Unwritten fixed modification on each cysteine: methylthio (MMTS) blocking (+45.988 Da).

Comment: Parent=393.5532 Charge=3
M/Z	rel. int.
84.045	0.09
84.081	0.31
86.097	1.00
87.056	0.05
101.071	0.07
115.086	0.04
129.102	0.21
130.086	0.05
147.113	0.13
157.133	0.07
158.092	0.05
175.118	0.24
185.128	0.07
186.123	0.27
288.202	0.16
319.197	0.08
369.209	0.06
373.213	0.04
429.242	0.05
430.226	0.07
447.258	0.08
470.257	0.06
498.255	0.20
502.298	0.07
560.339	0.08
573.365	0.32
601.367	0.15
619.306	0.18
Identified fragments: immonium L/I at 86.097, immonium K-NH3 at 84.081, y1-H2O at 129.102, b5 at 619.306, y1 at 147.113, immonium E-H2O at 84.045, y3 at 319.197, y4 at 447.258, y5 at 560.339, y4-NH3 at 430.226, immonium Q at 101.071, y4-H2O at 429.242, y1-NH3 at 130.086
Interpretation: M[Oxidation]KETLIQTAK (probable, 90%)
Molecular formula: C50H91N13O17S
Share of listed intensity explained: 56%
Bonds covered: 4 of 9
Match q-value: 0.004
From protein: Prefoldin subunit 2 (GIM4, P40005)
Residues whose order the peaks leave open: M1-L5, T8-A9

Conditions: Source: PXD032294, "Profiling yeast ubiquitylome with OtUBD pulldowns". The sample material stems from Saccharomyces cerevisiae. Conditions of this sample: material: whole cell lysate, affinity pulldown eluate; medium: YPD; time: mid-exponential phase. Digestion of the proteins employed trypsin. What were the spectra measured on? Q Exactive.